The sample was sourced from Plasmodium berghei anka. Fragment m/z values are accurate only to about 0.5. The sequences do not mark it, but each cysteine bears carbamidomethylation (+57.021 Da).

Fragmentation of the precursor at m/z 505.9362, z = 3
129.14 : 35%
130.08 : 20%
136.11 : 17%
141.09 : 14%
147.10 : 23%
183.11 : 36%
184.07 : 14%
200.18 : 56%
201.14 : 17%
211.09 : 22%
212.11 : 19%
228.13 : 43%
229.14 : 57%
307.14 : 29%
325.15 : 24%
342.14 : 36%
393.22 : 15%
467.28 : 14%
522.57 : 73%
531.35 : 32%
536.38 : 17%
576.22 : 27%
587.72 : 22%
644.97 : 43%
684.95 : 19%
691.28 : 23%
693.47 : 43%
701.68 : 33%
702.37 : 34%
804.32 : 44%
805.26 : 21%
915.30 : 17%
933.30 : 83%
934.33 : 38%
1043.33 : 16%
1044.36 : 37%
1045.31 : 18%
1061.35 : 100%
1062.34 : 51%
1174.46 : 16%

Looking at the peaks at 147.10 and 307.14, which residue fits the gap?
The gap is 160.04, which matches cysteine (C) with carbamidomethylation, residue mass 160.03.

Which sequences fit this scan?
1. INNIQELDRICK | 0.99

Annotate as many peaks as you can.
147.10 -> y1, 307.14 -> y2, 576.22 -> y4, 691.28 -> y5, 804.32 -> y6, 933.30 -> y7, 467.28 -> y7++, 1061.35 -> y8, 531.35 -> y8++, 1174.46 -> y9, 587.72 -> y9++, 644.97 -> y10++, 701.68 -> y11++, 228.13 -> b2, 342.14 -> b3, 129.14 -> y1-H2O, 325.15 -> b3-NH3, 200.18 -> a2, 211.09 -> b2-NH3 or y3++, 805.26 -> y6 M+1, 934.33 -> y7 M+1, 1062.34 -> y8 M+1